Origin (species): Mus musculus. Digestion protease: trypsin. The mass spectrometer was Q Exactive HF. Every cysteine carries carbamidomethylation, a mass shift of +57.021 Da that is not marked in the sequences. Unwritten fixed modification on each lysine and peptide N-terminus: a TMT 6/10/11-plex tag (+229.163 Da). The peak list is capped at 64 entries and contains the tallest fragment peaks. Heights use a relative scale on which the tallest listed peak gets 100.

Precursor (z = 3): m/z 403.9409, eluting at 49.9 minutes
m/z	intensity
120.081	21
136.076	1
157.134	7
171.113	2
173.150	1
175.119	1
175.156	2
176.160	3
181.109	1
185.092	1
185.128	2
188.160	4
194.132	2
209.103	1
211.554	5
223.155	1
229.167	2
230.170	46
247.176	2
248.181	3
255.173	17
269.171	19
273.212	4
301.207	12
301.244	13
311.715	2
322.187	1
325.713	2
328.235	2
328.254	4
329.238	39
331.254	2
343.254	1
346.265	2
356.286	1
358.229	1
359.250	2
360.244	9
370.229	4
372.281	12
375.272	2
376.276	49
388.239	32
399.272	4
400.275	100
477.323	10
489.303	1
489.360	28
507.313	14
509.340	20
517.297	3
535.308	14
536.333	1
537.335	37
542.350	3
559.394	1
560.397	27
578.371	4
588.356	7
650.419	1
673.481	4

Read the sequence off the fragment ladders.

Given a precursor m/z of 403.9409 and a charge of 3+, the neutral mass equals 1208.801 Da.

Reading the y ions from the C-terminus, with water plus a proton (19.018) as the start:
y1 376.276: +357.258 = K(+229.16)
y2 489.360: +113.084 = L/I
y3 560.397: +71.037 = A
y4 673.481: +113.084 = L/I
From the last y ion to the intact peptide (MH+): 536.33 = a stretch that the mass alone does not identify

b fragments, read from the N-terminus, starting with one proton (1.007):
b1 329.238: +328.231 = V with the terminal +229.16
b2 400.275: +71.037 = A
b3 537.335: +137.060 = H
b4 650.419: +113.084 = L/I
From the end of the b ladder to the whole peptide (MH+, less water): 541.38 = a stretch that the mass alone does not identify

Record: peptide VAHLALK, matched; mass 1208.801 Da, calculated. Caveat: nothing in these steps tells L from I.

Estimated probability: 99%
Peak assignments:
376.276  y1
489.360  y2
560.397  y3
673.481  y4
329.238  b1
400.275  b2
537.335  b3
269.171  b3++
650.419  b4
325.713  b4++
359.250  y1-NH3
301.244  a1
372.281  a2
509.340  a3
157.134  internal LA-CO
181.109  internal AH-CO
185.128  internal LA
209.103  internal AH
322.187  internal AHL
230.170  cleaved tag